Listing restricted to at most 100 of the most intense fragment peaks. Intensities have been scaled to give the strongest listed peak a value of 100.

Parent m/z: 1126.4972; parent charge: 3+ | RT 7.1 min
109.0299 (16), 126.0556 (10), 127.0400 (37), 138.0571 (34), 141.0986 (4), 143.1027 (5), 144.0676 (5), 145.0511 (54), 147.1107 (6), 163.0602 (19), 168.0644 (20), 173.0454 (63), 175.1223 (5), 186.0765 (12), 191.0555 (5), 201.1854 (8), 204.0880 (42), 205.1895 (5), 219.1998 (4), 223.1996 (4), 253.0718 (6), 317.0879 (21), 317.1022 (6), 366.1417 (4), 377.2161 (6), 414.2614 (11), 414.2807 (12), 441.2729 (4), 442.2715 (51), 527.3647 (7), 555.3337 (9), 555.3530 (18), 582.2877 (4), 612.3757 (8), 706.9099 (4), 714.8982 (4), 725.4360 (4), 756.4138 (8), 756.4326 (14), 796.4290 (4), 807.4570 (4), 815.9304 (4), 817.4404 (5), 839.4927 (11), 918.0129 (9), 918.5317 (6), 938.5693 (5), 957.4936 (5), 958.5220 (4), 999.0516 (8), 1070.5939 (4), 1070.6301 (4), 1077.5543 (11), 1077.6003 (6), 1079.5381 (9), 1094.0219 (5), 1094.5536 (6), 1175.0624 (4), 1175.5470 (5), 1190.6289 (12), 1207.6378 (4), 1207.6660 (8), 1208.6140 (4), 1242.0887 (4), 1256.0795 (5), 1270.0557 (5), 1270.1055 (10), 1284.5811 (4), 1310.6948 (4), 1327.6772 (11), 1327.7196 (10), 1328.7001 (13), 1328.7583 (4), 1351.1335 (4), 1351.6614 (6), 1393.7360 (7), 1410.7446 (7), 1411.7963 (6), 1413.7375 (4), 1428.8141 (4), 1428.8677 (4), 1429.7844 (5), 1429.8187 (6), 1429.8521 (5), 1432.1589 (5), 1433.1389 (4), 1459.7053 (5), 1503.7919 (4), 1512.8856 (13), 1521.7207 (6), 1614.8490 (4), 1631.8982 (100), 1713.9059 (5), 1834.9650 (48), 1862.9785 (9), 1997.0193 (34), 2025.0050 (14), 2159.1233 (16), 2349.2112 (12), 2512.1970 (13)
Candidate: [iTRAQ8plex]-HIGINVNTTR carrying about 1947 Da of N-glycan of unsettled composition, taking the precursor as the M+2 isotope peak, good, 90%
Precursor neutral mass: 3376.470 Da
Assignments:
138.0571 ox HexNAc fragment
144.0676 ox HexNAc fragment
168.0644 ox HexNAc-2H2O
175.1223 y1
186.0765 ox HexNAc-H2O
204.0880 ox HexNAc
366.1417 ox HexHexNAc
377.2161 y3
414.2807 a1
442.2715 b1
527.3647 a2
555.3530 b2
612.3757 b3
817.4404 y7
839.4927 b5
938.5693 b6
1428.8141 Y0
1429.8187 Y0 13C
1631.8982 Y1
1834.9650 Y2
1997.0193 Y3
2159.1233 Y4

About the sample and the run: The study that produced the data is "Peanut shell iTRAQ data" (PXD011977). Sample: Arachis hypogaea. Experimental condition: run type: fraction series; material: shell; extract: high-pH reversed-phase peptide fraction; itraq channels: mixed treatment conditions. The protein sample was treated with trypsin for digestion. MS instrument: TripleTOF 5600.